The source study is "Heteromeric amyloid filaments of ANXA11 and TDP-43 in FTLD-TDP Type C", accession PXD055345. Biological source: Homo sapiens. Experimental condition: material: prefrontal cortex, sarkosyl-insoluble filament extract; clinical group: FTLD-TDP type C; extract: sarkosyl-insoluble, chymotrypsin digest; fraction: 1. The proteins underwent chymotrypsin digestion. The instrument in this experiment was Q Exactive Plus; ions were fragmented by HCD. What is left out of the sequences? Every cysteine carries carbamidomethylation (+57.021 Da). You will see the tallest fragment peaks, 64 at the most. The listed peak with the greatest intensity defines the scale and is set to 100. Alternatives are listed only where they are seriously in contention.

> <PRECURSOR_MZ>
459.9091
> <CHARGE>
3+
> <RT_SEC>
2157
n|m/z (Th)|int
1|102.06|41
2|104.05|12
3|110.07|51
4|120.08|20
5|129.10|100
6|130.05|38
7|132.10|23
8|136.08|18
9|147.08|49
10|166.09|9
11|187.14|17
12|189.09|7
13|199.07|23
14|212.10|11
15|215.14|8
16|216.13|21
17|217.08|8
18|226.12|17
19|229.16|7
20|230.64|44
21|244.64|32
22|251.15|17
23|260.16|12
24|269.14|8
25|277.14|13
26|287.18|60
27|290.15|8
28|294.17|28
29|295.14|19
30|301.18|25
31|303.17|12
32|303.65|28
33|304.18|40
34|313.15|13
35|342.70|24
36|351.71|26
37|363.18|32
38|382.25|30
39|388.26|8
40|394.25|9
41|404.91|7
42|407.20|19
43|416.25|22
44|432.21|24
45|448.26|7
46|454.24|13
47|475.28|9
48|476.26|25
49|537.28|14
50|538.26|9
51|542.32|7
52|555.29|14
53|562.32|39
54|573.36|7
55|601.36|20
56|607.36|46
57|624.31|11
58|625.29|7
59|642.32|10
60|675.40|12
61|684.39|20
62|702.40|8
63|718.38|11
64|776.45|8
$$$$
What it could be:
* KNPNTSEPQHLL, 99%
Formula: C59H96N18O20 | Explained intensity: 31% | Cleavages seen: 6 of 11 | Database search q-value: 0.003 | Source protein: Sodium/potassium-transporting ATPase subunit alpha-1 (ATP1A1, P05023) | Protein positions: 494-505 | Species: Homo sapiens | Peptide ends: one end was not made by the enzyme | Order not fixed by the main ion series: K1-N4, P8-Q9, H10-L11
Peak assignments: y1 at 132.10, y3 at 382.25, y5 at 607.36, y5^2 at 304.18, b4 at 454.24, b5 at 555.29, b6 at 642.32, y6-H2O at 718.38, b2-NH3 at 226.12, b5-H2O at 537.28, b5-NH3 at 538.26, b5-H2O^2 at 269.14, b6-H2O at 624.31, b6-NH3 at 625.29, b6-NH3^2 at 313.15, int. PQH at 363.18, int. PQHL at 476.26, Imm-E at 102.06, Imm-H at 110.07